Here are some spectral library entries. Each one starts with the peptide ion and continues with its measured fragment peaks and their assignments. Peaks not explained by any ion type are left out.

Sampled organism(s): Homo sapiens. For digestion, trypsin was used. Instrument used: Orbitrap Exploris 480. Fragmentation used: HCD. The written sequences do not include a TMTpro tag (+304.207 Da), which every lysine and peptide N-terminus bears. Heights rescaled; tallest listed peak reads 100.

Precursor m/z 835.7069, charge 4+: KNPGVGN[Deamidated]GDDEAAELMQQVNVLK
186.124 7 int(VN-CO)
201.087 19 int(EA)
214.119 15 int(VN)
257.125 11 int(QQ)
260.107 16 int(MQ)
305.215 39 cleaved tag
426.283 34 b2²⁺
451.320 100 y1
552.854 52 b5²⁺
564.404 86 y2
581.363 17 b6²⁺
638.879 33 b7²⁺
663.472 19 y3
724.903 9 b9²⁺
725.405 12 b9²⁺+i
737.517 10 b1
777.517 43 y4
782.416 43 b10²⁺
846.938 53 b11²⁺
851.561 14 b2
876.584 16 y5
882.456 50 b12²⁺
917.975 38 b13²⁺
982.496 66 b14²⁺
1039.035 16 b15²⁺
1104.556 6 b16²⁺
Assignment confidence: very strong, 98%

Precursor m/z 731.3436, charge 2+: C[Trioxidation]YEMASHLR
110.071 47 immonium H
112.087 10 immonium R-NH3
136.076 17 immonium Y
158.093 11 y1-NH3
175.119 88 y1
225.098 10 int(SH)
251.150 11 int(HL)
271.177 9 y2-NH3
288.203 26 y2
296.136 14 int(ASH)
305.214 71 cleaved tag
338.182 9 int(SHL)
408.235 18 y3-NH3
425.262 23 y3
456.209 24 b1
495.268 12 y4-NH3
512.294 49 y4
566.305 11 y5-NH3
583.330 62 y5
619.270 12 b2
696.363 8 y6-H2O
697.347 7 y6-NH3
714.371 67 y6
748.315 8 b3
825.404 15 y7-H2O
843.414 56 y7
988.466 6 y8-H2O
989.459 16 y8-NH3
1006.476 100 y8
Assignment confidence: strong, 90%